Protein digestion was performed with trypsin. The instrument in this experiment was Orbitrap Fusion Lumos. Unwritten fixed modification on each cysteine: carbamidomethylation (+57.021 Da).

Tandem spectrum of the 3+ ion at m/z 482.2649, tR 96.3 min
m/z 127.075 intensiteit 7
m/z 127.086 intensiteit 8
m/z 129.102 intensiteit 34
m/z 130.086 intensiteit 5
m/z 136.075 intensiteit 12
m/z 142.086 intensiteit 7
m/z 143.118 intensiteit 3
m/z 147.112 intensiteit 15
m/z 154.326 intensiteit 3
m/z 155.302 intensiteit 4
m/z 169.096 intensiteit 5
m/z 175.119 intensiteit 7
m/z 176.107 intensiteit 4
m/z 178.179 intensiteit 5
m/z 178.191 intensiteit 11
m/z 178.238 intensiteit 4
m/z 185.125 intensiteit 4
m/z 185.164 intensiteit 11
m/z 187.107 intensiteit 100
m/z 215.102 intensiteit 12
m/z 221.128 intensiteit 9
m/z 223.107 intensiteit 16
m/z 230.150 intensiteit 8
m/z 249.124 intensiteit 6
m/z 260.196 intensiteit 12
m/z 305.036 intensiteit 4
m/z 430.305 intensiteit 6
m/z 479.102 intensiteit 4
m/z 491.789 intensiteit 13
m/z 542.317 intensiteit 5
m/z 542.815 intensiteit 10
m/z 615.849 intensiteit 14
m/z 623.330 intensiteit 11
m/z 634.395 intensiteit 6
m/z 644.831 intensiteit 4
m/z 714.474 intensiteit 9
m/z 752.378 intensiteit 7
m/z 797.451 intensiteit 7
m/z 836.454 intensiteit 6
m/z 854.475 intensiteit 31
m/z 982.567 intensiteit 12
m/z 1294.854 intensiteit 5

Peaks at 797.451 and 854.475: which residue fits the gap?
With a residue mass of 57.021, glycine (G) matches the gap of 57.024.

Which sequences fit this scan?
DVFTKGYGFGLIK
Estimated probability: 99%
Lower-ranked matches: none

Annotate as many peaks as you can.
129.102 [y1-H2O], 130.086 [y1-NH3], 136.075 [immonium Y], 147.112 [y1], 187.107 [a2], 215.102 [b2], 221.128 [int. FT-CO], 230.150 [int. TK], 249.124 [int. FT], 260.196 [y2], 430.305 [y4], 491.789 [y9²⁺], 542.317 [y10²⁺], 615.849 [y11²⁺], 634.395 [y6], 797.451 [y7], 854.475 [y8], 982.567 [y9]

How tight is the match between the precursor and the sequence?
By calculation the m/z is 482.2660, which means an error of -2.3 ppm.

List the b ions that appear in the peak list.
b2.

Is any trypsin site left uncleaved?
Missed cleavage count: 1; located after K5.